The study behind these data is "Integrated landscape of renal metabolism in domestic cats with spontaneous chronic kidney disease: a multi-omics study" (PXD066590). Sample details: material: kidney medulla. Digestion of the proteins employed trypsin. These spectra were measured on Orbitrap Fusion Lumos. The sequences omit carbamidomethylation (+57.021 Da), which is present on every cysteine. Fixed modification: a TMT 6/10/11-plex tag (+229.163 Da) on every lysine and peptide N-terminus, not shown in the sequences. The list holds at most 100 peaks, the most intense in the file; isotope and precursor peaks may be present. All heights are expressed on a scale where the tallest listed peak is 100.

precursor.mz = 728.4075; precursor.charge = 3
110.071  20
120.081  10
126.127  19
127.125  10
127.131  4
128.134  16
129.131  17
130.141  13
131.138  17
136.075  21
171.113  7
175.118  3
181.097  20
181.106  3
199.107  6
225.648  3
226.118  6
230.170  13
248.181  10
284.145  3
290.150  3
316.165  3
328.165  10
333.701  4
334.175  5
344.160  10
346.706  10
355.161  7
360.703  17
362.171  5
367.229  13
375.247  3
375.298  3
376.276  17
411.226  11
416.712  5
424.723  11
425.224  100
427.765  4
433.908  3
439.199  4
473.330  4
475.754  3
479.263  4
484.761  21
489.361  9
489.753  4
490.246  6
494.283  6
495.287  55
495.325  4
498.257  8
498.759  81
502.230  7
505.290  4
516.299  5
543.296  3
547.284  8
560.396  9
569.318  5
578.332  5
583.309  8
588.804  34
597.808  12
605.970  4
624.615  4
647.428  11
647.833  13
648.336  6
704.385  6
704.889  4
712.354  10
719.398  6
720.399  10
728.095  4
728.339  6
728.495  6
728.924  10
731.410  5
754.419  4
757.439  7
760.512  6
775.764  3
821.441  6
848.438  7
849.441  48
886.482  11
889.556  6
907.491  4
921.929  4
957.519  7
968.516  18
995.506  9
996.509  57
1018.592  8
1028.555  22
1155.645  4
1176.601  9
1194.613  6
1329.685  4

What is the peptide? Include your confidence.
AQSLQEAAHEELSALK - secure, 99%

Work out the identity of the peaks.
y1 at 376.276 | y2 at 489.361 | y3 at 560.396 | y4 at 647.428 | y5 at 760.512 | y6 at 889.556 | y7 at 1018.592 | y8²⁺ at 578.332 | b3 at 516.299 | b5 at 757.439 | b6 at 886.482 | b7 at 957.519 | b8 at 1028.555 | b9²⁺ at 583.309 | b10²⁺ at 647.833 | b11²⁺ at 712.354 | imm(H) at 110.071 | intact tag at 230.170 | reporter ion at 126.127 | reporter ion at 127.125 | reporter ion at 127.131 | reporter ion at 128.134 | reporter ion at 129.131 | reporter ion at 130.141 | reporter ion at 131.138 | b10²⁺ M+1 at 648.336